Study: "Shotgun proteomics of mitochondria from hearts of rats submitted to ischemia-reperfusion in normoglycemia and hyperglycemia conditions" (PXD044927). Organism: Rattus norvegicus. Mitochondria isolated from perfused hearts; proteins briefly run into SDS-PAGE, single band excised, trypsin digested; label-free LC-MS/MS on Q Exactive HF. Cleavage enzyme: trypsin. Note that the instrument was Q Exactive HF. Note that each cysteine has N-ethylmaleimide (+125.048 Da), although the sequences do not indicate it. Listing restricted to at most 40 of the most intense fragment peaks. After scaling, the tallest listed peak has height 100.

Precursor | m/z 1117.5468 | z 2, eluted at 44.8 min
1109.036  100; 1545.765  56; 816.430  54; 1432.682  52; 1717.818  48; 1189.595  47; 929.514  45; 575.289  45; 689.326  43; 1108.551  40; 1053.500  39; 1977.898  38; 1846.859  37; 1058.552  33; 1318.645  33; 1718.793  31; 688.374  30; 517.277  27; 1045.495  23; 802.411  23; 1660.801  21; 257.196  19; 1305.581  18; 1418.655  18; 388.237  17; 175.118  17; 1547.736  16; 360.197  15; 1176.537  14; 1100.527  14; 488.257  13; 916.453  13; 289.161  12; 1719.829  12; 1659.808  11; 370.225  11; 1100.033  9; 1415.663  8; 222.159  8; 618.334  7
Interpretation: KKMEGDLNEMEIQLSQANR 0.99
PTMs: none | Molecular formula: C91H156N28O33S2 | Intensity explained: 91% | Residues whose order the peaks leave open: none
What each peak is:
m/z 1109.036: precursor-17(2+)
m/z 1545.765: y13
m/z 816.430: y7
m/z 1432.682: y12
m/z 1717.818: y15
m/z 1189.595: y10
m/z 929.514: y8
m/z 575.289: y5
m/z 689.326: b6
m/z 1108.551: precursor-18(2+)
m/z 1053.500: y18(2+)
m/z 1977.898: y17
m/z 1846.859: y16
m/z 1058.552: y9
m/z 1318.645: y11
m/z 688.374: y6
m/z 517.277: b4
m/z 1045.495: b9
m/z 802.411: b7
m/z 1660.801: y14
m/z 257.196: b2
m/z 1305.581: b11
m/z 1418.655: b12
m/z 388.237: b3
m/z 175.118: y1
m/z 360.197: y3
m/z 1176.537: b10
m/z 488.257: y4
m/z 916.453: b8
m/z 289.161: y2
m/z 1659.808: b14
m/z 370.225: b3-18
m/z 1415.663: y12-17